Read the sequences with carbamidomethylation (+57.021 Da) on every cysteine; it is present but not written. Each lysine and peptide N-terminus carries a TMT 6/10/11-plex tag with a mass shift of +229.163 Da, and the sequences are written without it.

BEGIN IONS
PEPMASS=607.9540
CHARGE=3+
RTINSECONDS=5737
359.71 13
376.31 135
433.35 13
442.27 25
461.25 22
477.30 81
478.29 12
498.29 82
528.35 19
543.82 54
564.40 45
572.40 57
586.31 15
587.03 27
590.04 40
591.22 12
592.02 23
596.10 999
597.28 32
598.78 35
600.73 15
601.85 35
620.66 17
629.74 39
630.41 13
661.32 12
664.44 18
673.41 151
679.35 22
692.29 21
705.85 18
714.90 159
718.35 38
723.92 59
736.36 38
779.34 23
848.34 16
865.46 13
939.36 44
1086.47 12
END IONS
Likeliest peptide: NTCSSCFGDSTK (confident, 99%)
Modified residues: only the fixed ones | Formula: C68[13C]8H122N18[15N]2O27S2 | Calculated mass: 1820.8439 Da | Explained intensity: 41% | Protein's organism: Rattus norvegicus | Peptide ends: one end was not made by the enzyme | Order not fixed by the main ion series: N1-S4
Fragment assignments: {"376.31": "y1", "442.27": "y6^2", "461.25": "b6-18^2", "477.30": "y2", "478.29": "y2+i", "543.82": "b7^2", "564.40": "y3", "572.40": "b8^2", "629.74": "b9^2", "673.41": "b10^2", "679.35": "y4", "692.29": "b4", "714.90": "b11-18^2", "718.35": "y5-18", "723.92": "b11^2", "736.36": "y5", "779.34": "b5", "939.36": "b6", "1086.47": "b7"}

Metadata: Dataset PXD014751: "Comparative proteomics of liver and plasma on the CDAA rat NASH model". The specimen is from Rattus norvegicus. Sample conditions: strain: Han Wistar (RjHan:WI); time: 12 weeks on diet; diet: CDAA and CSAA animals mixed in one TMT plex. The peptides come from proteins digested with trypsin. How were the spectra acquired? On Orbitrap Fusion Lumos, using CID. Fragments were measured at unit resolution, so match them within 0.5 m/z.